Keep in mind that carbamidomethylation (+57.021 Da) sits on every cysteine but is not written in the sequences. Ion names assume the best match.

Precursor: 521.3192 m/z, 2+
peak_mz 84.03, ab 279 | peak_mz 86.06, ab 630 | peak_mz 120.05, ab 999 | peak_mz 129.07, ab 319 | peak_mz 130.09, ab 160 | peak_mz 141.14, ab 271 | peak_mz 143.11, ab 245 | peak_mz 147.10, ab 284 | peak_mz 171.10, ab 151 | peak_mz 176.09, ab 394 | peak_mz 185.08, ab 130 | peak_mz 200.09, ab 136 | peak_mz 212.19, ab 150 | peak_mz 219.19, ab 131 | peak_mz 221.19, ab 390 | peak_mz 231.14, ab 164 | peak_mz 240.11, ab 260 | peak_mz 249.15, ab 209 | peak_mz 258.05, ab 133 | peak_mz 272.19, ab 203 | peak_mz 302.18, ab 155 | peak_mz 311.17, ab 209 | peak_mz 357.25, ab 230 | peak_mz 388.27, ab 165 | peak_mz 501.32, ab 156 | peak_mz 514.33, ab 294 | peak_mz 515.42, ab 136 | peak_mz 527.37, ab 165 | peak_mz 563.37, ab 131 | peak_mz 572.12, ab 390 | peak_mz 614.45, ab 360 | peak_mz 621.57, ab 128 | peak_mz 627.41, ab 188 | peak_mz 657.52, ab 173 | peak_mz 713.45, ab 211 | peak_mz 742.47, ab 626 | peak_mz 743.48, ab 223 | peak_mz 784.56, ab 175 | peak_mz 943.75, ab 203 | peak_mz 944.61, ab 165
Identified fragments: 147.10 y1 | 388.27 y3 | 501.32 y4 | 614.45 y5 | 713.45 y6 | 357.25 y6 2+ | 784.56 y7 | 258.05 b2 | 129.07 y1-H2O | 240.11 b2-H2O | 311.17 b3-H2O | 86.06 immonium L/I
Shortlist:
1. EQAVLLLQK 0.99
PTMs: none
Elemental formula: C47H84N12O14
Error: +0.8 ppm
Matched intensity: 31%
Bond coverage: 6 of 8
Source protein: Eukaryotic translation initiation factor 2A (TGME49_204160, S8GDZ2)
Location: 1505-1513
Taxon: Toxoplasma gondii
Observed mass: 1040.624 Da
Order not fixed by the main ion series: E1-Q2, L7-Q8

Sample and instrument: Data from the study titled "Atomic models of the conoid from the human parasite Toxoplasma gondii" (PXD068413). The sample derives from Toxoplasma gondii. The enzyme used for digestion was trypsin. Analysis was carried out on Orbitrap Eclipse. Fragments were measured at unit resolution, so match them within 0.5 m/z.